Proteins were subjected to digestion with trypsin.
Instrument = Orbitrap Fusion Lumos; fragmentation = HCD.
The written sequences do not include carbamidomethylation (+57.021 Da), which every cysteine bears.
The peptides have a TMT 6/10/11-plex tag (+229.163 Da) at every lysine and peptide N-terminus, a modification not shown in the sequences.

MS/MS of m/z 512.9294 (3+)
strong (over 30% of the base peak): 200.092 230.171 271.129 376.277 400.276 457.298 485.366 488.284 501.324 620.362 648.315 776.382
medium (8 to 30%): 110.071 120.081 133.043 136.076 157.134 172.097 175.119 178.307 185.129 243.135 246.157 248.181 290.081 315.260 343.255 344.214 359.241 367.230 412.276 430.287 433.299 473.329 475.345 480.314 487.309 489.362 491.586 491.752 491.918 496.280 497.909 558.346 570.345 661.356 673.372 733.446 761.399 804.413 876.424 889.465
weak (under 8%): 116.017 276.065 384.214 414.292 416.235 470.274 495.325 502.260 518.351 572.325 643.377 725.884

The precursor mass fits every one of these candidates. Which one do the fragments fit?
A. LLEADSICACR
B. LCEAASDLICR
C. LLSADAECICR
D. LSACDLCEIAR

D - LSACDLCEIAR.

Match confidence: secure, 99%
Peak assignments: [(776.382, "b5"), (648.315, "y5"), (230.171, "tag ion"), (488.284, "y4"), (501.324, "b3"), (175.119, "y1"), (343.255, "b1"), (133.043, "C(cam) immonium"), (430.287, "b2"), (359.241, "y3"), (876.424, "y7"), (473.329, "a3"), (761.399, "y6"), (246.157, "y2"), (412.276, "b2-H2O"), (661.356, "b4"), (889.465, "b6"), (315.260, "a1"), (470.274, "y4-H2O")]